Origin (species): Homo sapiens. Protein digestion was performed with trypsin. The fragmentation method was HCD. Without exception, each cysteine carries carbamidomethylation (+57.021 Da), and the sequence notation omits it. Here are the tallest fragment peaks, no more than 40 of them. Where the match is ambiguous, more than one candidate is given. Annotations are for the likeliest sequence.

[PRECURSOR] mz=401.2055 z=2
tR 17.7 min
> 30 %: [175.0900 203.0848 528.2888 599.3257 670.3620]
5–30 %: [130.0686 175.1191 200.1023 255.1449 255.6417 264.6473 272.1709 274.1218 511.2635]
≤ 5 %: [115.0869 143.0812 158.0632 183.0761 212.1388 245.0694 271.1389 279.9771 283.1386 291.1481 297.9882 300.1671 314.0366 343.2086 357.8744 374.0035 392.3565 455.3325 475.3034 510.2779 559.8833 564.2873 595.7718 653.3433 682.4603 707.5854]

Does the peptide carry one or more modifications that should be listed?
No modification to report.

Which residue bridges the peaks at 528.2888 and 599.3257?
A residue mass of 71.0371, that of alanine (A), matches the observed gap of 71.0369.

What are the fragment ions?
175.1191  y1 +R
272.1709  y2 +P
343.2086  y3 +A
528.2888  y5 +QG
264.6473  y5²⁺
599.3257  y6 +A
300.1671  y6²⁺
670.3620  y7 +A
203.0848  b2 +MA
274.1218  b3 +A
255.1449  y2-NH3
511.2635  y5-NH3
175.0900  a2
115.0869  internal AA-CO
143.0812  internal AA
200.1023  internal AQ
271.1389  internal AAQ

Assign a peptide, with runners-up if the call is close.
MAAQGAPR
Confidence in the match: confident

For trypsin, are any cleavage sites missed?
None present.

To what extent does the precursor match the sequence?
Since the calculated m/z is 401.2054, the error works out to +0.2 ppm.

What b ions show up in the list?
b2 and b3.